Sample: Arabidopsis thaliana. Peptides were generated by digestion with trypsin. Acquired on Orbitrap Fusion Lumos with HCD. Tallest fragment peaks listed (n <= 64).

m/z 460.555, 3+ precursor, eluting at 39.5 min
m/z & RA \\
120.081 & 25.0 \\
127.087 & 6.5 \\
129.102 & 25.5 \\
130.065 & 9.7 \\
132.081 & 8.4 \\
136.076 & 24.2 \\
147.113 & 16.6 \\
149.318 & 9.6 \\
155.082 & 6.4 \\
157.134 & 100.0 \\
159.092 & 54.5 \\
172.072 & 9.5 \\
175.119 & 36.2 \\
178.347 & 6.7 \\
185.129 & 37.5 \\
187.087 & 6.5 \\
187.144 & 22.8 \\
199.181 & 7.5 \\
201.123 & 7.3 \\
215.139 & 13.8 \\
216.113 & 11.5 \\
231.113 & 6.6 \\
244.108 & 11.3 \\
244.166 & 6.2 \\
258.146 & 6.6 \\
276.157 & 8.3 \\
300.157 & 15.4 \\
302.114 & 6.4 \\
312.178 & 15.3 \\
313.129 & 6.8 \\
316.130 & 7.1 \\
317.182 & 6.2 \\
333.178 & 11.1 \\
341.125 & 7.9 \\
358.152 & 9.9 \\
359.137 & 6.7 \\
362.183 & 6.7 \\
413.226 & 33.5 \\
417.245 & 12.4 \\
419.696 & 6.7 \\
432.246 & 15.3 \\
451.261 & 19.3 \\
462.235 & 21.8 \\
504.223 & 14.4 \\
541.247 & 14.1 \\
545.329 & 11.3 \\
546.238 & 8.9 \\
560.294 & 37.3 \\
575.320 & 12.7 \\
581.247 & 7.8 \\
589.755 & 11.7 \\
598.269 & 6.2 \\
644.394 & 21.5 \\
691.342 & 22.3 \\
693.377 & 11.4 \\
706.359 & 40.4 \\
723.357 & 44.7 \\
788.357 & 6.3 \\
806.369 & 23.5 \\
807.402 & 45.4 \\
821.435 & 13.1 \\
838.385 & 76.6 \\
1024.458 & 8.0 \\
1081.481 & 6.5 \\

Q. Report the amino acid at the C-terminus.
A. R (arginine).

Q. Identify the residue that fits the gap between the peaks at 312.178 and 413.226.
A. Peak-to-peak difference 101.048; matches threonine (T), residue mass 101.048.

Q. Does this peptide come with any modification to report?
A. No, none to report.

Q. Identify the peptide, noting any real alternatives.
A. {"ALNGWDYFTHR": 0.99}

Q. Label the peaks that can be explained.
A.
120.081 → immonium F
136.076 → immonium Y
157.134 → a(2)
159.092 → immonium W
172.072 → internal NG
175.119 → y(1)
185.129 → b(2)
216.113 → internal GW-CO
244.108 → internal GW
302.114 → internal WD
312.178 → y(2)
358.152 → internal NGW
359.137 → internal GWD
362.183 → y(5)++
413.226 → y(3)
419.696 → y(6)++
504.223 → y(7)-NH3++
541.247 → y(8)++
560.294 → y(4)
589.755 → y(9)-NH3++
598.269 → y(9)++
723.357 → y(5)
838.385 → y(6)
1024.458 → y(7)
1081.481 → y(8)

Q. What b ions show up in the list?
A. b2.